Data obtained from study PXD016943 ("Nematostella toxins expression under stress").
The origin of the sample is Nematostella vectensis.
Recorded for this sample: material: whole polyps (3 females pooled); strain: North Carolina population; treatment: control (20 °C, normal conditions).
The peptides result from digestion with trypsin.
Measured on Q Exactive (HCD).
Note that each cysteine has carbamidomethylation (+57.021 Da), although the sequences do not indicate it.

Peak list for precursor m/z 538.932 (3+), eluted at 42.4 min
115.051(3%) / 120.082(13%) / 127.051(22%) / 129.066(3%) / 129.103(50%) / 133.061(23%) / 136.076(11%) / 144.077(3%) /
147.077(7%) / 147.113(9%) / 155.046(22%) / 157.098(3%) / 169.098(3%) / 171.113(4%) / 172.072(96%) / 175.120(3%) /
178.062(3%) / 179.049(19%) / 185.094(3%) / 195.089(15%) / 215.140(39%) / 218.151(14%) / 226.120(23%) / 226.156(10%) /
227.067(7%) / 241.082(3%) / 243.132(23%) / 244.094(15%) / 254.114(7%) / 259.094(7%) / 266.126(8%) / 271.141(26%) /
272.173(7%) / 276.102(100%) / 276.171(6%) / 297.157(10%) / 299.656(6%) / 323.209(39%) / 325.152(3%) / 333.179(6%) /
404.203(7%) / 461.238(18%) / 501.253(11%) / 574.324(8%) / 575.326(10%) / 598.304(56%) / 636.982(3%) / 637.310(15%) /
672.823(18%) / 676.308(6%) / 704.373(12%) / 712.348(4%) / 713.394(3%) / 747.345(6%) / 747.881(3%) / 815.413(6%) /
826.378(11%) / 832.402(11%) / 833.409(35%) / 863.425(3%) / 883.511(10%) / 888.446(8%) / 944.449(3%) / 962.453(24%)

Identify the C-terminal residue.
C = cysteine.

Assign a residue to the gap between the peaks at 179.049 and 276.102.
The observed gap, 97.053, agrees with the residue mass of proline (P), 97.053.

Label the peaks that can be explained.
179.049 (y1), 276.102 (y2), 501.253 (y4), 598.304 (y5), 299.656 (y5²⁺), 712.348 (y6), 637.310 (y11²⁺), 672.823 (y12²⁺), 172.072 (b2), 271.141 (b3), 155.046 (b2-NH3), 254.114 (b3-NH3), 325.152 (b4-NH3), 144.077 (a2), 129.066 (int(AG)), 171.113 (int(VA)), 226.156 (int(PK)), 244.094 (int(AGD)), 276.171 (int(FK)), 323.209 (int(PPK)), 120.082 (immonium F)

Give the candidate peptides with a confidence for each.
GNVAGDFKNNPPKPC
Chance of being right: 0.99

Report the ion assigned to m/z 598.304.
For m/z 598.304, the assignment is y5: the last 5 residues (PPKPC), charge 1+.

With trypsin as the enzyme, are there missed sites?
Cleavage was missed after K8, for a total of 1.

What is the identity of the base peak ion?
m/z 276.102 = y2; the last 2 residues (PC), charge 1+.